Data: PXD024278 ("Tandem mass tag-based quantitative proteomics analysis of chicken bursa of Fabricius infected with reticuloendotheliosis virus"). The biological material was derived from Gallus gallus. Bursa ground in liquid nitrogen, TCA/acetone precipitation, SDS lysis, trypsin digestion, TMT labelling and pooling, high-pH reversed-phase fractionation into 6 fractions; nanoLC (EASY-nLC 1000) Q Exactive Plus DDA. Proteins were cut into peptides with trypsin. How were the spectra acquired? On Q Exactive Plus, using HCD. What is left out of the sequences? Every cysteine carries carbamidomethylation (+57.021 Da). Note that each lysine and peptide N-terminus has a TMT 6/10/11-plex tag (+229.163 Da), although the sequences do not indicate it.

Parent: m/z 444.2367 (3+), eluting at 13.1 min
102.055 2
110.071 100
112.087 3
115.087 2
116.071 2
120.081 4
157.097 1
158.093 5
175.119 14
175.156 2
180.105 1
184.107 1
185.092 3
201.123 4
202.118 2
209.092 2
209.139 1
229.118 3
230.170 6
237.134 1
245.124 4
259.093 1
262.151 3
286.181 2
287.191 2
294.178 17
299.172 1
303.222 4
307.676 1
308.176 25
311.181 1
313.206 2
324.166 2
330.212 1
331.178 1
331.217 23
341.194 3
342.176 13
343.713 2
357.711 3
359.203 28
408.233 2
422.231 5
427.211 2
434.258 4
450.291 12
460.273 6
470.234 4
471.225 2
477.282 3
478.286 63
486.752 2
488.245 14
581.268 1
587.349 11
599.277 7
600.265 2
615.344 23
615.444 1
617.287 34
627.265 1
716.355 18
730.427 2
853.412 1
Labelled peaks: 175.119 is y1, 262.151 is y2, 359.203 is y3, 180.105 is y3++, 488.245 is y4, 617.287 is y5, 716.355 is y6, 853.412 is y7, 427.211 is y7++, 331.217 is b1, 478.286 is b2, 615.344 is b3, 308.176 is b3++, 357.711 is b4++, 422.231 is b5++, 486.752 is b6++, 158.093 is y1-NH3, 245.124 is y2-NH3, 341.194 is y3-H2O, 342.176 is y3-NH3, 470.234 is y4-H2O, 599.277 is y5-H2O, 600.265 is y5-NH3, 460.273 is b2-H2O, 299.172 is b3-H2O++, 303.222 is a1, 450.291 is a2, 587.349 is a3, 157.097 is int PS-CO, 185.092 is int PS, 201.123 is int VE-CO, 209.139 is int HV-CO, 229.118 is int VE, 237.134 is int HV, 259.093 is int EE, 102.055 is E immonium, 110.071 is H immonium, 112.087 is R-NH3 immonium, 120.081 is F immonium, 230.170 is tag ion
Call: TFHVEEPSR
Certainty: 0.99
Close rivals: none close
Modifications: only the fixed ones
Precursor mass error: +0.2 ppm
Share of listed intensity explained: 89%
Backbone bonds with an ion: 8 of 8
Stretches of unproven order: none